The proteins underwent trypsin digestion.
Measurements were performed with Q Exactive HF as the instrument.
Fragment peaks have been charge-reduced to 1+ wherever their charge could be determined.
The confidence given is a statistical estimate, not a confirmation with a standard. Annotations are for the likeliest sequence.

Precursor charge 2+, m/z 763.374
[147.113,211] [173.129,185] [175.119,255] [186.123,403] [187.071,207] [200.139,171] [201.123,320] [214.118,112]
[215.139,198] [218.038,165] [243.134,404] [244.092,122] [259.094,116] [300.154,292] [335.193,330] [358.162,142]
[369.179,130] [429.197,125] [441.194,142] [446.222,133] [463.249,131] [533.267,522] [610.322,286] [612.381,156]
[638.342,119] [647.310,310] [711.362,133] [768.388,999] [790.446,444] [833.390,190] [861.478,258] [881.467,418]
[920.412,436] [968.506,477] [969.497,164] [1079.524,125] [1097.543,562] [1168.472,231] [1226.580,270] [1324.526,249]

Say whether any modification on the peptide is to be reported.
Negative.

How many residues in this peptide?
14 amino acid residues.

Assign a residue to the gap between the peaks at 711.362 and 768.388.
It works out to 57.026, which fits glycine (G) (residue mass 57.021).

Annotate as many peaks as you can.
147.11 -> y1 +K; 335.19 -> y3 +ST; 463.25 -> y4 +Q; 610.32 -> y5 +F; 711.36 -> y6 +T; 768.39 -> y7 +G; 881.47 -> y8 +L; 968.51 -> y9 +S; 1097.54 -> y10 +E; 1226.58 -> y11 +E; 187.07 -> b2 +AD; 300.15 -> b3 +L; 429.20 -> b4 +E; 446.22 -> y4-NH3; 1079.52 -> y10-H2O; 173.13 -> int. SL-CO; 201.12 -> int. SL; 215.14 -> int. LE-CO; 243.13 -> int. LE; 259.09 -> int. EE; 358.16 -> int. DLE

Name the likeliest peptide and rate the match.
ADLEESLGTFQSTK
Confidence: 99%

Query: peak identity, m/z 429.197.
m/z 429.197 is b4: the first 4 residues (ADLE), charge 1+.

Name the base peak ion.
The annotation at m/z 768.388 is y7, which stands for the last 7 residues (GTFQSTK), charge 1+.